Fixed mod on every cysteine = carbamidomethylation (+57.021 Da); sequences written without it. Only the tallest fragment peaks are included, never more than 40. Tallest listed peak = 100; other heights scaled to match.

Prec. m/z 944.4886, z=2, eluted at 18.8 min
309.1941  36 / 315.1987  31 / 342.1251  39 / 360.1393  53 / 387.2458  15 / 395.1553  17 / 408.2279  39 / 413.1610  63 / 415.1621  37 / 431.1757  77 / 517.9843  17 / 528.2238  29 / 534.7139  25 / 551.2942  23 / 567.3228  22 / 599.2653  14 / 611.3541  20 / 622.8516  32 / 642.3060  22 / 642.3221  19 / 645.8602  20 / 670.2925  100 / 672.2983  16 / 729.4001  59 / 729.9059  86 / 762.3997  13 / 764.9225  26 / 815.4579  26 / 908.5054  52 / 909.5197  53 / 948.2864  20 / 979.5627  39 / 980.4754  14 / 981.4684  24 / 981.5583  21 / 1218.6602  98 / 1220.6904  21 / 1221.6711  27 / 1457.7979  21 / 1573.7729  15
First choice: [Acetyl]-SETAPAAPAAAPPAEKAPAK [fairly high]
Chemical formula: C83H134N22O28 | Precursor mass error: -5.9 ppm | Bond coverage: 9 of 19 | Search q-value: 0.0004 | Source protein: H1.2 linker histone, cluster member (H1f2, A0A0G2K654) | Location: 2-21
Explained peaks: 315.1987 y_3; 342.1251 b_3-H2O; 360.1393 b_3; 413.1610 b_4-H2O; 431.1757 b_4; 528.2238 b_5; 599.2653 b_6; 642.3060 a_7; 670.2925 b_7; 729.4001 y_16^2+; 729.9059 y_16^2+ iso1; 764.9225 y_17^2+; 815.4579 y_18^2+; 908.5054 y_9; 979.5627 y_10; 980.4754 b_11; 1218.6602 y_13; 1457.7979 y_16; 1573.7729 b_17

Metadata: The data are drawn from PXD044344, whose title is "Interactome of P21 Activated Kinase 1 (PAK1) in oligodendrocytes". The sample is from Rattus norvegicus. The study asks which proteins bind P21-activated kinase 1 (PAK1) in oligodendrocytes, to find candidate regulators that keep PAK1 inactive during myelin formation. PAK1 was immunoprecipitated from primary rat oligodendrocyte cultures and its binding partners were identified by mass spectrometry. The digesting enzyme was trypsin. What were the spectra measured on? timsTOF Pro.